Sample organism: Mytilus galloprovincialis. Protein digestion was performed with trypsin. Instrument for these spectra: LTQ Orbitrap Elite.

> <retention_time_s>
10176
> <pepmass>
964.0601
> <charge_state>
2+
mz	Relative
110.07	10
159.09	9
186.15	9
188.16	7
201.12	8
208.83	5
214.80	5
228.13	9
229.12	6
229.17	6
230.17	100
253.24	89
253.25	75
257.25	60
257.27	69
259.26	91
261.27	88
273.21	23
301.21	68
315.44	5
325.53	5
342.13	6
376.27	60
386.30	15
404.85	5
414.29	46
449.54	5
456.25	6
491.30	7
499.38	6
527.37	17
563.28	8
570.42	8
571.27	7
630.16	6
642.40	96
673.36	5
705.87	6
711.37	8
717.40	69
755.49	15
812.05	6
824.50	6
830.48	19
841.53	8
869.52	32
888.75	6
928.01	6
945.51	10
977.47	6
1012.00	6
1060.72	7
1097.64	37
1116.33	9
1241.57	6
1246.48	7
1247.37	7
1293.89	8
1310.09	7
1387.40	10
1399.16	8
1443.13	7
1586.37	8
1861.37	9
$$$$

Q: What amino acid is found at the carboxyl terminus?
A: Lysine, K.

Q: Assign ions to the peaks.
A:
230.17,cleaved tag
273.21,a_1
301.21,b_1
342.13,PED internal
376.27,y_1
386.30,a_2
414.29,b_2
456.25,LDLN internal
491.30,y_2
499.38,a_3
527.37,b_3
642.40,b_4
717.40,y_4
755.49,b_5
830.48,y_5
869.52,b_6
945.51,y_6
1097.64,b_8

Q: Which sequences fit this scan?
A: (+229.16)-ALLDLNIDLPEDK(+229.16)
Confidence in the match: 99%

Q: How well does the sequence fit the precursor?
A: Theory gives m/z 964.0612; the error is then -1.2 ppm.